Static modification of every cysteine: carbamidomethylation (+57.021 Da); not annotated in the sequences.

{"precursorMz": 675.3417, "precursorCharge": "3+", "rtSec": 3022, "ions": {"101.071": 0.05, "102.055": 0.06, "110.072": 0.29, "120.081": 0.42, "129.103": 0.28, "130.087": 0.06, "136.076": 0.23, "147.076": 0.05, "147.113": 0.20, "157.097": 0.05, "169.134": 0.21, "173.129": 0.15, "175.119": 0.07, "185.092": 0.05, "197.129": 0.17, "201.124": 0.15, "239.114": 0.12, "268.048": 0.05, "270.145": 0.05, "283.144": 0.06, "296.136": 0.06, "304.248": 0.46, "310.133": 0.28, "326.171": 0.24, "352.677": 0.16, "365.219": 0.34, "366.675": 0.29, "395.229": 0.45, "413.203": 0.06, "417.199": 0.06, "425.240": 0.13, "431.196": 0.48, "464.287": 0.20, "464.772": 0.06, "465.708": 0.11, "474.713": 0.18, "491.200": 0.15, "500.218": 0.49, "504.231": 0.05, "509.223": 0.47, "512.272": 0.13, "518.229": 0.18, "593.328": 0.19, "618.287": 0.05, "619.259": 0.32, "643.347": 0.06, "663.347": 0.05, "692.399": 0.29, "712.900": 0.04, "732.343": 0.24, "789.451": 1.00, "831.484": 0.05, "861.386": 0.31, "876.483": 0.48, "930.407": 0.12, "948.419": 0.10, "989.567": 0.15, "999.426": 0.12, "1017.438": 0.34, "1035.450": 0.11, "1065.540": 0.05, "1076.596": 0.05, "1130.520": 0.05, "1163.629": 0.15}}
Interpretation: THDHQLESSLSPVEVFAK
Estimated confidence: near certain
Modifications: none | Elemental formula: C89H138N24O30 | Calculated mass: 2023.0011 Da | Explained intensity: 81% | Protein match: Kinetochore-associated protein DSN1 homolog (DSN1, Q9H410) | Observed mass: 2023.003 Da | Order taken from the database: T1-H2, D3-H4, F16-A17
Peaks accounted for: 101.071 Imm-Q | 102.055 Imm-E | 110.072 Imm-H | 120.081 Imm-F | 129.103 y(1)-H2O | 130.087 y(1)-NH3 | 147.113 y(1) | 157.097 int SP-CO | 169.134 int PV-CO | 185.092 int SP | 197.129 int PV | 201.124 y(2)-NH3 | 239.114 b(2) | 310.133 b(5)^2 | 326.171 int PVE | 365.219 y(3) | 366.675 b(6)^2 | 395.229 y(7)^2 | 413.203 int SPVE | 417.199 int LESS | 425.240 int PVEV | 431.196 b(7)^2 | 464.287 y(4) | 465.708 b(8)-H2O^2 | 474.713 b(8)^2 | 491.200 b(4) | 509.223 b(9)-H2O^2 | 518.229 b(9)^2 | 593.328 y(5) | 618.287 b(11)^2 | 619.259 b(5) | 643.347 int PVEVFA | 692.399 y(6) | 732.343 b(6) | 789.451 y(7) | 861.386 b(7) | 876.483 y(8) | 930.407 b(8)-H2O | 948.419 b(8) | 989.567 y(9) | 1017.438 b(9)-H2O | 1035.450 b(9) | 1076.596 y(10) | 1130.520 b(10)-H2O | 1163.629 y(11)

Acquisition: The biological material was derived from Homo sapiens. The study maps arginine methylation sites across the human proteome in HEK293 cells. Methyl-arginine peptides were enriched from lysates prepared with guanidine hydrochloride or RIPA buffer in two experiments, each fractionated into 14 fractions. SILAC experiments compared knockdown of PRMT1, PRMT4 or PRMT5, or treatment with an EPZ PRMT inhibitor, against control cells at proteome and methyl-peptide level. Sample conditions: strain: HEK293; material: cells; fraction: 07. Digest: trypsin. Fragmentation type: HCD.